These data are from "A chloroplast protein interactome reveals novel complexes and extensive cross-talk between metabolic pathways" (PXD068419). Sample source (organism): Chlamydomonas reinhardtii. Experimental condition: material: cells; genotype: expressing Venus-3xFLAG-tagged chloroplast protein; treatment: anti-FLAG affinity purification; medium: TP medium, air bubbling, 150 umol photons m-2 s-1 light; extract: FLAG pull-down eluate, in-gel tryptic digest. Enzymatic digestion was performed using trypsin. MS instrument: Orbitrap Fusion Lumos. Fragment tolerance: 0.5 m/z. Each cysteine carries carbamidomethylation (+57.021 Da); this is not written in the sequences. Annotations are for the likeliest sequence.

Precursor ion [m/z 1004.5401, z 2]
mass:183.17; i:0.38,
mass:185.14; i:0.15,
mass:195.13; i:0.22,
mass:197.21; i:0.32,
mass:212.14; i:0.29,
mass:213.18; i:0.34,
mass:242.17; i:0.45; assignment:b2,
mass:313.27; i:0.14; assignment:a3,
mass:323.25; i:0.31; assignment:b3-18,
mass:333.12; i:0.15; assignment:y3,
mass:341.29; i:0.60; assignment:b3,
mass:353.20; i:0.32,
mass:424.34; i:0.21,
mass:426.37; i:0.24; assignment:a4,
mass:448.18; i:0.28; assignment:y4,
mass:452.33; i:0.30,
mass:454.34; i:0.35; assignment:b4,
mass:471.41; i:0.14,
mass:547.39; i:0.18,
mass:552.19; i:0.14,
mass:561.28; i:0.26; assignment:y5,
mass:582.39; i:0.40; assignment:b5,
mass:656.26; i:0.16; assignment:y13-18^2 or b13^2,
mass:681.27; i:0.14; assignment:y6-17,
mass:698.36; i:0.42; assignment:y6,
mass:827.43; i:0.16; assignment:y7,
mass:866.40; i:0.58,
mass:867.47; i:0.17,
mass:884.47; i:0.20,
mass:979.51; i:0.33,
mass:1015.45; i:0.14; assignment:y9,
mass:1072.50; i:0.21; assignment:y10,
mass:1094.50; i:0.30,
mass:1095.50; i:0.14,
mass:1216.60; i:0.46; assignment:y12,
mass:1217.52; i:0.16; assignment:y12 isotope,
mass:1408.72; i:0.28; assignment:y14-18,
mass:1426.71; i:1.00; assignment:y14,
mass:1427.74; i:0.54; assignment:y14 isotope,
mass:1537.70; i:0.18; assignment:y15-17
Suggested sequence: KLVLQPIGSGSTEHLDGEK
Probability: 0.99
Bond coverage: 12 of 18
Protein match: Uncharacterized protein (CHLRE_12g534450v5, A8IVP1)
Residues: 32-50